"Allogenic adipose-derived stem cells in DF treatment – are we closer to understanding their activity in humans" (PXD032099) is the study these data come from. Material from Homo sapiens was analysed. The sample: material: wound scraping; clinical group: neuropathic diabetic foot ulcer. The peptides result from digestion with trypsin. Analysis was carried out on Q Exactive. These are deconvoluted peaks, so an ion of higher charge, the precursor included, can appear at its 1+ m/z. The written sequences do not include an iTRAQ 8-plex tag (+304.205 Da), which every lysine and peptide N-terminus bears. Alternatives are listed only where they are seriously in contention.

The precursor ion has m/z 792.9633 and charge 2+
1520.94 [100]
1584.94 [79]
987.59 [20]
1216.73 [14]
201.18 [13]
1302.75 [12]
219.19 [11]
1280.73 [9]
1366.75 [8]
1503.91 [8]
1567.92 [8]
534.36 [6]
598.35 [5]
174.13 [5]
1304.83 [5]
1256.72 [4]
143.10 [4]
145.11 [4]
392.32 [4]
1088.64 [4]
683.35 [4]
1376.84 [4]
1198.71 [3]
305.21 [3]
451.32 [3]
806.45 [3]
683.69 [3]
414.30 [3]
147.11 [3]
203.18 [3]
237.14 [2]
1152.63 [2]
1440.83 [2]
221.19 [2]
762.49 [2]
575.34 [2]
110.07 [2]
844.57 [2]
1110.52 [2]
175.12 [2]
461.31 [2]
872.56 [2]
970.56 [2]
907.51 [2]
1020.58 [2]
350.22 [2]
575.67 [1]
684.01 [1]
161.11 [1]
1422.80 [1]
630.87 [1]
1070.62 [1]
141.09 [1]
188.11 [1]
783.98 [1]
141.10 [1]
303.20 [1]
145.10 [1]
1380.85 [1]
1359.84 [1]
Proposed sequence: RAQLVDM[Oxidation]K [50%]
Measured neutral mass: 1583.912 Da
Labelled peaks: tag ion at 305.21 | y1 at 451.32 | b1 at 461.31 | y2-CH4SO at 534.36 | y2 at 598.35 | a5 at 844.57 | b5 at 872.56 | b6-NH3 at 970.56 | b6 at 987.59 | b7-CH4SO at 1070.62 | parent at 1584.94